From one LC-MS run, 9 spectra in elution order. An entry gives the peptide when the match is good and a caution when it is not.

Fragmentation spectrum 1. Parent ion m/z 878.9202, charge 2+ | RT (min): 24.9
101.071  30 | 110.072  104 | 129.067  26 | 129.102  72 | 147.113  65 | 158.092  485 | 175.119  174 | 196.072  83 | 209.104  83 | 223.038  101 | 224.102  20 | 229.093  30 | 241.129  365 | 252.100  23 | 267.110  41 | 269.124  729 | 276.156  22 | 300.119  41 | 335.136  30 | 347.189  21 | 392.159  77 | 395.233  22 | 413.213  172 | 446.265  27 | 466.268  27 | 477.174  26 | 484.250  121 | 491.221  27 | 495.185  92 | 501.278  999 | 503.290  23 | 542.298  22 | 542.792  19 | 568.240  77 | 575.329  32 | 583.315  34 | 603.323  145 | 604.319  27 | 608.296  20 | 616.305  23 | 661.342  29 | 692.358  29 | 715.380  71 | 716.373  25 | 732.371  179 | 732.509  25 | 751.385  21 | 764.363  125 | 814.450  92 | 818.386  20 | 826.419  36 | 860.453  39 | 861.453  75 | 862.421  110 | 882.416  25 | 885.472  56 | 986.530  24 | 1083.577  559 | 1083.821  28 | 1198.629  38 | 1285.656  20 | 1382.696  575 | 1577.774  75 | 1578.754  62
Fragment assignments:
| m/z | ion |
|---|---|
| 175.119 | y1 +R |
| 501.278 | y4 +PQT |
| 616.305 | y5 +D |
| 715.380 | y6 +V |
| 814.450 | y7 +V |
| 885.472 | y8 +A |
| 986.530 | y9 +T |
| 1083.577 | y10 +P |
| 542.298 | y10(2+) |
| 1198.629 | y11 +D |
| 1285.656 | y12 +S |
| 1382.696 | y13 +P |
| 158.092 | y1-NH3 |
| 484.250 | y4-NH3 |
| 300.119 | internal PSD |
| 101.071 | imm(Q) |
Shortlist:
- [Acetyl]-M[Oxidation]GQPSDPTAVVDPQTR | strong
Explained intensity: 48% | Bonds covered: 11 of 15 | Order not fixed by the main ion series: M1-Q3, P13-T15

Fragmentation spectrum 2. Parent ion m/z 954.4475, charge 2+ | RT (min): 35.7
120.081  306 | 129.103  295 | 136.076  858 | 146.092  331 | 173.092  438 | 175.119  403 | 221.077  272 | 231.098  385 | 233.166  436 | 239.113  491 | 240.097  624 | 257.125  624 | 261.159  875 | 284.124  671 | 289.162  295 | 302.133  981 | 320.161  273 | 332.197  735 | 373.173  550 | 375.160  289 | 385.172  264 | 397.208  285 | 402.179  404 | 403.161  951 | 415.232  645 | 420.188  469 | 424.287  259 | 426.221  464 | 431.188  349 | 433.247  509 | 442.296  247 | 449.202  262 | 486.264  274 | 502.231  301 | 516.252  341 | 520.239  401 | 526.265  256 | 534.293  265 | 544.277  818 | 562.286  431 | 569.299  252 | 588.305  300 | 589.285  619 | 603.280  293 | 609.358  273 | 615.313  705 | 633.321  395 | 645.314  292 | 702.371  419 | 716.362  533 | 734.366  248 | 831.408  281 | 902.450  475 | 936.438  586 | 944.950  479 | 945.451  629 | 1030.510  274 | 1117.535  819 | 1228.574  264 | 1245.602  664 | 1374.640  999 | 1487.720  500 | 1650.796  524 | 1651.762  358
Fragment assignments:
| m/z | ion |
|---|---|
| 175.119 | y1 +R |
| 289.162 | y2 +N |
| 426.221 | y3 +H |
| 589.285 | y4 +Y |
| 702.371 | y5 +I |
| 831.408 | y6 +E |
| 902.450 | y7 +A |
| 1030.510 | y8 +Q |
| 1117.535 | y9 +S |
| 1245.602 | y10 +Q |
| 1374.640 | y11 +E |
| 1487.720 | y12 +I |
| 1650.796 | y13 +Y |
| 257.125 | b2 +QQ |
| 420.188 | b3 +Y |
| 1228.574 | y10-NH3 |
| 239.113 | b2-H2O |
| 240.097 | b2-NH3 |
| 402.179 | b3-H2O |
| 403.161 | b3-NH3 |
| 516.252 | b4-NH3 |
| 944.950 | precursor-H2O(2+) |
| 945.451 | precursor-NH3(2+) |
| 136.076 | imm(Y) |
Shortlist:
- QQYIEQSQAEIYHNR picked at isotope +1 | strong
Explained intensity: 44% | Bonds covered: 13 of 14 | Order not fixed by the main ion series: none

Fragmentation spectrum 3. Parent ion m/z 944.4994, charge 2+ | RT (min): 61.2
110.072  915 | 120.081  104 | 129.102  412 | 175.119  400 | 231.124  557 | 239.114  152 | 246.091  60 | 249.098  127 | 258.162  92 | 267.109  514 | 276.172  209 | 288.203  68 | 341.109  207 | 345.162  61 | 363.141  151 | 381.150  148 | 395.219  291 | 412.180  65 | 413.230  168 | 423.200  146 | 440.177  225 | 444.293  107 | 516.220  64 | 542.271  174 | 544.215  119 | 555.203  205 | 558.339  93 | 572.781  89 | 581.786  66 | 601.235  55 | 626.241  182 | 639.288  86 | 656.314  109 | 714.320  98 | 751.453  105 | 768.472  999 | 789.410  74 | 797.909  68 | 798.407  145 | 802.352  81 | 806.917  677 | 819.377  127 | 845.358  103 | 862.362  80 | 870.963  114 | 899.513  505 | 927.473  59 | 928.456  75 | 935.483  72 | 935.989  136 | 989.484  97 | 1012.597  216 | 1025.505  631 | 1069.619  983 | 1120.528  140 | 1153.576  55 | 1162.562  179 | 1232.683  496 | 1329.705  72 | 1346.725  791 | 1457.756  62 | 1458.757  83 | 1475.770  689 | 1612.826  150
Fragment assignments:
| m/z | ion |
|---|---|
| 175.119 | y1 +R |
| 288.203 | y2 +L |
| 444.293 | y4 +GV |
| 558.339 | y5 +N |
| 768.472 | y7 +PL |
| 899.513 | y8 +M |
| 1012.597 | y9 +L |
| 1069.619 | y10 +G |
| 1232.683 | y11 +Y |
| 1346.725 | y12 +N |
| 1475.770 | y13 +E |
| 1612.826 | y14 +H |
| 806.917 | y14(2+) |
| 870.963 | y15(2+) +K |
| 276.172 | b2 +FK |
| 413.230 | b3 +H |
| 542.271 | b4 +E |
| 656.314 | b5 +N |
| 819.377 | b6 +Y |
| 989.484 | b8 +GL |
| 1120.528 | b9 +M |
| 751.453 | y7-NH3 |
| 1329.705 | y12-NH3 |
| 1457.756 | y13-H2O |
| 797.909 | y14-H2O(2+) |
| 798.407 | y14-NH3(2+) |
| 258.162 | b2-H2O |
| 395.219 | b3-H2O |
| 639.288 | b5-NH3 |
| 802.352 | b6-NH3 |
| 935.989 | precursor-NH3(2+) |
| 239.114 | internal HE-CO |
| 249.098 | internal HE-H2O |
| 267.109 | internal HE |
| 363.141 | internal HEN-H2O |
| 381.150 | internal HEN |
| 544.215 | internal HENY |
| 110.072 | imm(H) |
| 120.081 | imm(F) |
| 1458.757 | y13-H2O iso1 |
Shortlist:
- FKHENYGLMPLNGVLR | very strong
Explained intensity: 74% | Bonds covered: 13 of 15 | Order not fixed by the main ion series: P10-L11, G13-V14

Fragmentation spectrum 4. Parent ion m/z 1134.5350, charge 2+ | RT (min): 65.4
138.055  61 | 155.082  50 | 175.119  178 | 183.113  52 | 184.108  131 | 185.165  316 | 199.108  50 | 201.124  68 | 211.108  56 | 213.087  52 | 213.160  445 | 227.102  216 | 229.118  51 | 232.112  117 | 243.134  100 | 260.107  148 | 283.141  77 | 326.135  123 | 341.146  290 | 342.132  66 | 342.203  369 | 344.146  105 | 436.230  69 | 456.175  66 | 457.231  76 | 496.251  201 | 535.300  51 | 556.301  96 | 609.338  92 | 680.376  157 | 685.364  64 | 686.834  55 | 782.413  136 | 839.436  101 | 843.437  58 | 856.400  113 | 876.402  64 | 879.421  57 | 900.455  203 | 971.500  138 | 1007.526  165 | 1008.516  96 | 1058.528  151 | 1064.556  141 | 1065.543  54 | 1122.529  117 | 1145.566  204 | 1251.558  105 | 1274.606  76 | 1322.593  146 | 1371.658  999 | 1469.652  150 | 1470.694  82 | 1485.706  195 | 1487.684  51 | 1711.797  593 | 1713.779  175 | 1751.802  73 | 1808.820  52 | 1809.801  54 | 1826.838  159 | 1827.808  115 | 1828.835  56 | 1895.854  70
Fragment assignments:
| m/z | ion |
|---|---|
| 175.119 | y1 +R |
| 496.251 | y4 +SAY |
| 609.338 | y5 +I |
| 680.376 | y6 +A |
| 843.437 | y7 +Y |
| 900.455 | y8 +G |
| 971.500 | y9 +A |
| 1058.528 | y10 +S |
| 1145.566 | y11 +S |
| 1274.606 | y12 +E |
| 1371.658 | y13 +P |
| 1485.706 | y14 +N |
| 1711.797 | y16 +PE |
| 856.400 | y16(2+) |
| 1826.838 | y17 +D |
| 213.160 | b2 +VL |
| 342.203 | b3 +E |
| 556.301 | b5 +VD |
| 1122.529 | b10 |
| 1808.820 | y17-H2O |
| 1809.801 | y17-NH3 |
| 879.421 | b8-NH3 |
| 185.165 | a2 |
| 183.113 | internal IS-H2O |
| 199.108 | internal PE-CO |
| 201.124 | internal IS |
| 211.108 | internal EV-H2O |
| 213.087 | internal DP |
| 227.102 | internal PE |
| 229.118 | internal EV |
| 243.134 | internal LE |
| 326.135 | internal EVD-H2O |
| 341.146 | internal PEN |
| 342.132 | internal DPE |
| 344.146 | internal EVD |
| 456.175 | internal DPEN |
| 457.231 | internal LEVD |
Shortlist:
- VLEVDPENPESSAGYAISAYR picked at isotope +1 | strong
Explained intensity: 71% | Bonds covered: 16 of 20 | Order not fixed by the main ion series: V1-L2, P6-E7, S18-Y20

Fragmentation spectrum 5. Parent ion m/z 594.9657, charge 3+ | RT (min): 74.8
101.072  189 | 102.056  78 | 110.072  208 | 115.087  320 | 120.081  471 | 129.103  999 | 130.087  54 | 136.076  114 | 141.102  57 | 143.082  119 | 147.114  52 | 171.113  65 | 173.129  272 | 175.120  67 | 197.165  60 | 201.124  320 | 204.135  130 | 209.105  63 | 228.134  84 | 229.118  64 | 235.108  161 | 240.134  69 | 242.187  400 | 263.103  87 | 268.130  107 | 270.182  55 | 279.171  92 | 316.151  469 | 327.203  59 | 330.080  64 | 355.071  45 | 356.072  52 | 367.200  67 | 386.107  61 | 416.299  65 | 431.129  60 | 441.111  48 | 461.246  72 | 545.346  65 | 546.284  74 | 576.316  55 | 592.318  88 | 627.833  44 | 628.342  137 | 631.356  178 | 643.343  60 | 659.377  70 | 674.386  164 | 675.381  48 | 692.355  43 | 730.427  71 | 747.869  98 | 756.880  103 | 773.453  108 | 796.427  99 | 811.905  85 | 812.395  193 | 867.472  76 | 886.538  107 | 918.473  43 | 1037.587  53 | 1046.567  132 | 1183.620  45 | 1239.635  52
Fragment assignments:
| m/z | ion |
|---|---|
| 147.114 | y1 +K |
| 416.299 | y3 +LR |
| 545.346 | y4 +E |
| 674.386 | y5 +E |
| 773.453 | y6 +V |
| 886.538 | y7 +L |
| 1046.567 | y8 +C[Carbamidomethyl] |
| 1183.620 | y9 +H |
| 592.318 | y9(2+) |
| 627.833 | y10(2+) +A |
| 692.355 | y11(2+) +E |
| 756.880 | y12(2+) +E |
| 143.082 | b1 +[Carbamyl]-V |
| 129.103 | y1-H2O |
| 130.087 | y1-NH3 |
| 747.869 | y12-H2O(2+) |
| 811.905 | y13-H2O(2+) |
| 812.395 | y13-NH3(2+) |
| 115.087 | a1 |
| 101.072 | imm(Q) |
| 102.056 | imm(E) |
| 110.072 | imm(H) |
Shortlist:
- [Carbamyl]-VQEEAHC[Carbamidomethyl]LVEELRK | very strong
Explained intensity: 41% | Bonds covered: 12 of 13 | Order not fixed by the main ion series: L12-R13

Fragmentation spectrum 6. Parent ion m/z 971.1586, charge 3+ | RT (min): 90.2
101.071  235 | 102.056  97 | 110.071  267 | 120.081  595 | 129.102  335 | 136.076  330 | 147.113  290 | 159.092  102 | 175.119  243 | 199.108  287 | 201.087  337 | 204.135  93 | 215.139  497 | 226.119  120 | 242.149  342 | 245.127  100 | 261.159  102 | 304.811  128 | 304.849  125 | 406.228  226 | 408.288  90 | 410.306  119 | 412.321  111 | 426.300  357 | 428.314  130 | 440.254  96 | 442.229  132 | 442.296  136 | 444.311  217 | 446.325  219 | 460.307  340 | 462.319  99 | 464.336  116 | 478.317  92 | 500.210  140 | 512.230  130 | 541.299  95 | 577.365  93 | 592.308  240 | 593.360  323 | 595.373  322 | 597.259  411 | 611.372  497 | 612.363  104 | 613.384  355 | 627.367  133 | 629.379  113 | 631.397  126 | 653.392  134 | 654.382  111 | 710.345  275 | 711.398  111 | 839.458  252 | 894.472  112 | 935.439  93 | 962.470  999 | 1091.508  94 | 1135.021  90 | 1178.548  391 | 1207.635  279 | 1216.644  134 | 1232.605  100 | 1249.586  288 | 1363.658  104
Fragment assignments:
| m/z | ion |
|---|---|
| 147.113 | y1 +K |
| 204.135 | y2 +G |
| 406.228 | y4 +TT |
| 592.308 | y5 +W |
| 962.470 | y8 +PSW |
| 1091.508 | y9 +E |
| 1178.548 | y10 +S |
| 1249.586 | y11 +A |
| 201.087 | b2 +AE |
| 442.229 | b4 +IQ |
| 541.299 | b5 +V |
| 711.398 | b7 +GL |
| 839.458 | b8 +Q |
| 129.102 | y1-H2O |
| 500.210 | internal EPSW |
| 597.259 | internal PGQGEQ |
| 101.071 | imm(Q) |
| 102.056 | imm(E) |
| 159.092 | imm(W) |
Shortlist:
- AEIQVGLQPGQGEQLLASEPSWWTTGK picked at isotope +1 | moderate
- AEIQVGLQPGQGEQ[Deamidated]LLASEPSWWTTGK | very weak

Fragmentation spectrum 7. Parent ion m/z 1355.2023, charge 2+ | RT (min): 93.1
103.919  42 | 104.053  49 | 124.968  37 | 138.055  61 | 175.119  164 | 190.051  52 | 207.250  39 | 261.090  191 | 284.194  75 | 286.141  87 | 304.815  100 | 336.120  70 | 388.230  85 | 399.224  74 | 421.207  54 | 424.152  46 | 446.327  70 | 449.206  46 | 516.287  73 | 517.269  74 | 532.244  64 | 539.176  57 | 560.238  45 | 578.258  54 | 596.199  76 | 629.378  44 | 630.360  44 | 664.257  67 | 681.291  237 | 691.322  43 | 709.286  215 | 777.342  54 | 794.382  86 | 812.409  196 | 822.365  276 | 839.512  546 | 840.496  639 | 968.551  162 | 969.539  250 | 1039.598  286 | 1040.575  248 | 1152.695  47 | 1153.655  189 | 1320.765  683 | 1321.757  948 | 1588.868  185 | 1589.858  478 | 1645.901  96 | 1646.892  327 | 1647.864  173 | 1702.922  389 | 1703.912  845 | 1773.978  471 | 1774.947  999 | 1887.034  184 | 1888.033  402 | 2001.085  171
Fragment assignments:
| m/z | ion |
|---|---|
| 175.119 | y1 +R |
| 388.230 | y3 +NV |
| 517.269 | y4 +Q[Deamidated] |
| 630.360 | y5 +I |
| 840.496 | y7 +PL |
| 969.539 | y8 +E |
| 1040.575 | y9 +A |
| 1153.655 | y10 +L |
| 1321.757 | y12 +PA |
| 1589.858 | y15 +PGN |
| 1646.892 | y16 +G |
| 1703.912 | y17 +G |
| 1774.947 | y18 +A |
| 1888.033 | y19 +I |
| 2001.085 | y20 +L |
| 261.090 | b2 +ME |
| 424.152 | b3 +Y |
| 539.176 | b4 +D |
| 596.199 | b5 +G |
| 709.286 | b6 +I |
| 822.365 | b7 +L |
| 681.291 | a6 |
| 284.194 | internal GIL |
| 286.141 | internal DGI |
| 336.120 | internal YDG |
| 399.224 | internal DGIL |
| 449.206 | internal YDGI |
| 104.053 | imm(M) |
Shortlist:
- MEYDGILIAGGPGNPALAEPLIQ[Deamidated]NVR | strong
- MEYDGILIAGGPGN[Deamidated]PALAEPLIQNVR | very weak
Explained intensity: 63% | Bonds covered: 19 of 25 | Order not fixed by the main ion series: M1-E2, P12-N14, P15-A16, P20-L21, N24-V25

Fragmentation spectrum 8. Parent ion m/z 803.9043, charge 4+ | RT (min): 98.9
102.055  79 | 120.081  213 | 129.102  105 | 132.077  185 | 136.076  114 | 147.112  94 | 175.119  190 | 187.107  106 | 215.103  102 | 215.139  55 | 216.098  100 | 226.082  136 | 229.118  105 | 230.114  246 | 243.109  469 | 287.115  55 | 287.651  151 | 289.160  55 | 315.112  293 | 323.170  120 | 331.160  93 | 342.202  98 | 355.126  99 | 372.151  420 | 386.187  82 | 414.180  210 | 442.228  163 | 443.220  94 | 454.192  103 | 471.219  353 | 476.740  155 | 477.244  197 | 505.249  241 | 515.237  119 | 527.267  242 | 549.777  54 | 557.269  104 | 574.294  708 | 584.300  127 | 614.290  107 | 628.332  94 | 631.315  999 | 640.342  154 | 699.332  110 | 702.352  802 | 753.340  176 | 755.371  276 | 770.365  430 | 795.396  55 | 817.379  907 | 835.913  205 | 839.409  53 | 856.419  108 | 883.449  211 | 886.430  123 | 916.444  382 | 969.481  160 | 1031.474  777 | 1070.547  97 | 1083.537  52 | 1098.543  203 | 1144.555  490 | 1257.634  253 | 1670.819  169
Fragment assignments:
| m/z | ion |
|---|---|
| 175.119 | y1 +R |
| 289.160 | y2 +N |
| 477.244 | y4 +ST |
| 574.294 | y5 +P |
| 287.651 | y5(2+) |
| 631.315 | y6 +G |
| 702.352 | y7 +A |
| 817.379 | y8 +D |
| 916.444 | y9 +V |
| 1031.474 | y10 +D |
| 1144.555 | y11 +L |
| 1257.634 | y12 +L |
| 1670.819 | y16 |
| 835.913 | y16(2+) |
| 886.430 | y17(2+) +T |
| 243.109 | b2 +NQ |
| 372.151 | b3 +E |
| 471.219 | b4 +V |
| 584.300 | b5 +I |
| 699.332 | b6 +D |
| 770.365 | b7 +A |
| 883.449 | b8 +I |
| 1098.543 | b11 +SGA |
| 557.269 | y5-NH3 |
| 614.290 | y6-NH3 |
| 226.082 | b2-NH3 |
| 355.126 | b3-NH3 |
| 454.192 | b4-NH3 |
| 753.340 | b7-NH3 |
| 1070.547 | a11 |
| 187.107 | internal DV-CO |
| 215.103 | internal DV |
| 215.139 | internal IT |
| 216.098 | internal TN |
| 229.118 | internal EV |
| 230.114 | internal TQ |
| 315.112 | internal PGC[Carbamidomethyl] |
| 331.160 | internal TQT |
| 342.202 | internal EVI |
| 414.180 | internal PGC[Carbamidomethyl]V |
| 527.267 | internal PGC[Carbamidomethyl]VL |
| 102.055 | imm(E) |
Shortlist:
- NQEVIDAISGAITQTPGC[Carbamidomethyl]VLLDVDAGPSTNR picked at isotope +1 | strong
Explained intensity: 80% | Bonds covered: 21 of 30 | Order not fixed by the main ion series: N1-Q2, S9-A11, I12-Q14, P16-V19, S28-T29

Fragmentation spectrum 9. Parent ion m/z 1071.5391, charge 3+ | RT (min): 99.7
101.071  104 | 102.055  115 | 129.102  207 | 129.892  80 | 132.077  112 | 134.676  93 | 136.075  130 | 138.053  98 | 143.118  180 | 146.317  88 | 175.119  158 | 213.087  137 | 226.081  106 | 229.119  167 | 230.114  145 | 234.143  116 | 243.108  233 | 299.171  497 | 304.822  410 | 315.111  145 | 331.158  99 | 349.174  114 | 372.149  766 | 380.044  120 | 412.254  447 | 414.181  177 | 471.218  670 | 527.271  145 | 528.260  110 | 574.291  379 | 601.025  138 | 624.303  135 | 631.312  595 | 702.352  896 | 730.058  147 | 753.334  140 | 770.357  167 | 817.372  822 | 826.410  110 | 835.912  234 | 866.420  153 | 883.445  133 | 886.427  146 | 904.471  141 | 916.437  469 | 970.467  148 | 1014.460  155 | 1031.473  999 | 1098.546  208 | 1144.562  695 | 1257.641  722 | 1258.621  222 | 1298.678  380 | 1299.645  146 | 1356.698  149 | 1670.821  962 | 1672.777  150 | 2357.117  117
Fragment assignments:
| m/z | ion |
|---|---|
| 175.119 | y1 +R |
| 574.291 | y5 |
| 631.312 | y6 +G |
| 702.352 | y7 +A |
| 817.372 | y8 +D |
| 916.437 | y9 +V |
| 1031.473 | y10 +D |
| 1144.562 | y11 +L |
| 1257.641 | y12 +L |
| 1356.698 | y13 +V |
| 1670.821 | y16 +PGC[Carbamidomethyl] |
| 835.912 | y16(2+) |
| 886.427 | y17(2+) +T |
| 243.108 | b2 +NQ |
| 372.149 | b3 +E |
| 471.218 | b4 +V |
| 770.357 | b7 +IDA |
| 883.445 | b8 +I |
| 970.467 | b9 +S |
| 1098.546 | b11 +GA |
| 1014.460 | y10-NH3 |
| 226.081 | b2-NH3 |
| 753.334 | b7-NH3 |
| 866.420 | b8-NH3 |
| 229.119 | internal EV |
| 230.114 | internal TQ |
| 315.111 | internal PGC[Carbamidomethyl] |
| 331.158 | internal TQT |
| 414.181 | internal PGC[Carbamidomethyl]V |
| 101.071 | imm(Q) |
| 102.055 | imm(E) |
Shortlist:
- NQEVIDAISGAITQTPGC[Carbamidomethyl]VLLDVDAGPSTNR picked at isotope +1 | strong
Explained intensity: 70% | Bonds covered: 19 of 30 | Order not fixed by the main ion series: N1-Q2, I5-A7, G10-A11, I12-Q14, P16-C18, P27-N30

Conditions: Sample: Homo sapiens. Sample details: material: liver tissue; method: LC-MS/MS, Q Exactive HF. The digesting enzyme was trypsin. The method of fragmentation was HCD.